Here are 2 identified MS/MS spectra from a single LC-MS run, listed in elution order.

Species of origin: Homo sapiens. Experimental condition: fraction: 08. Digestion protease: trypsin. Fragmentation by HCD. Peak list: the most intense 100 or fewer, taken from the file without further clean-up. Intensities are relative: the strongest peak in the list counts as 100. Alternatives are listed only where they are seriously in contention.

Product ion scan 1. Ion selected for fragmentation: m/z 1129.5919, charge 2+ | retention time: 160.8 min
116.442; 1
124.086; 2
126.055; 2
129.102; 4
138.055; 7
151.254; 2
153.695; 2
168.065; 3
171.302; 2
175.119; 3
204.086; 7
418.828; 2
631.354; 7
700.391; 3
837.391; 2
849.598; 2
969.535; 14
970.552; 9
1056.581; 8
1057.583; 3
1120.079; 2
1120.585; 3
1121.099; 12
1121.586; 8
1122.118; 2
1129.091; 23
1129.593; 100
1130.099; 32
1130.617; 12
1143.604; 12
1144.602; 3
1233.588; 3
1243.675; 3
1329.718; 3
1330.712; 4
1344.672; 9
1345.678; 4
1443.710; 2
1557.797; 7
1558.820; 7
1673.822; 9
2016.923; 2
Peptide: LKETIDNNSVSSPLQSLQQR as its M+1 isotope [probable]
Modifications: none | Protein: Eukaryotic translation initiation factor 3 subunit E (EIF3E, P60228) | Organism: Homo sapiens | Order not fixed by the main ion series: L1-D6, S9-V10, P13-Q15, S16-Q19
Peak identities: 175.12 = y1, 631.35 = y5, 700.39 = b6, 969.54 = y8, 1056.58 = y9, 1057.58 = y9 isotope, 1120.08 = precursor-H2O++, 1120.59 = precursor-H2O++ isotope, 1129.09 = precursor++, 1129.59 = precursor++ isotope, 1130.10 = precursor++ 2nd isotope, 1143.60 = y10, 1144.60 = y10 isotope, 1329.72 = y12, 1330.71 = y12 isotope, 1557.80 = y14

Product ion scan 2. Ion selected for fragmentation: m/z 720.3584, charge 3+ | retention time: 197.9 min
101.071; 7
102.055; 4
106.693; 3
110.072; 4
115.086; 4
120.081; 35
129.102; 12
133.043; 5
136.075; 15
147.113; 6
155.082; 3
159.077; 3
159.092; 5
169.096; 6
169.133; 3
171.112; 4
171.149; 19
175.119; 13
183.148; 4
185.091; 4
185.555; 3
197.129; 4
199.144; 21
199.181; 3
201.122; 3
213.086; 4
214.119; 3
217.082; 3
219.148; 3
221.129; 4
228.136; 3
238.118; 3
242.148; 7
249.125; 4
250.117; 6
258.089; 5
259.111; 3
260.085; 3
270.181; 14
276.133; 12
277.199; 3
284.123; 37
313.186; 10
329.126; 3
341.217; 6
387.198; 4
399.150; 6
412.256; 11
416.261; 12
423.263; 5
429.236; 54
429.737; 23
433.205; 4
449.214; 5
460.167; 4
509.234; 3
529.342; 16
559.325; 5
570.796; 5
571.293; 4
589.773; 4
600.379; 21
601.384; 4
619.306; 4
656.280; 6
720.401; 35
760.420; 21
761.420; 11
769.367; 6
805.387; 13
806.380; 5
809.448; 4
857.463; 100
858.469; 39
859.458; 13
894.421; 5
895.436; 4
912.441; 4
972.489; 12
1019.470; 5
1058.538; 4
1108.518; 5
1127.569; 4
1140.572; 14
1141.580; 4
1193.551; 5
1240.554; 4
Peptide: VVAAAFQSEDPADPC(cam)ALLQR as its M+1 isotope [probable]
Modifications: carbamidomethylation on C15 | Protein: ATP-dependent RNA helicase DDX51 (DDX51, Q8N8A6) | Organism: Homo sapiens | Order not fixed by the main ion series: Q7-D10, P11-A12, L18-Q19
Peak identities: 101.07 = imm(Q), 102.06 = imm(E), 120.08 = imm(F), 133.04 = imm(C(cam)), 169.10 = int(PA), 171.11 = int(VA), 171.15 = a2, 175.12 = y1, 185.09 = int(DP-CO), 199.14 = b2, 213.09 = int(DP), 214.12 = int(AAA), 217.08 = int(SE), 242.15 = int(LQ), 258.09 = int(PC(cam)), 270.18 = b3, 276.13 = int(FQ), 284.12 = int(DPA), 313.19 = int(VAAA), 329.13 = int(PC(cam)A), 341.22 = b4, 399.15 = int(DPAD), 412.26 = b5, 416.26 = y3, 429.24 = y7++, 429.74 = y7++ isotope, 460.17 = int(QSED), 529.34 = y4, 559.33 = b6, 570.80 = y10++, 571.29 = y10++ isotope, 600.38 = y5, 601.38 = y5 isotope, 619.31 = y11-H2O++, 760.42 = y6, 761.42 = y6 isotope, 857.46 = y7, 858.47 = y7 isotope, 972.49 = y8, 1140.57 = y10, 1141.58 = y10 isotope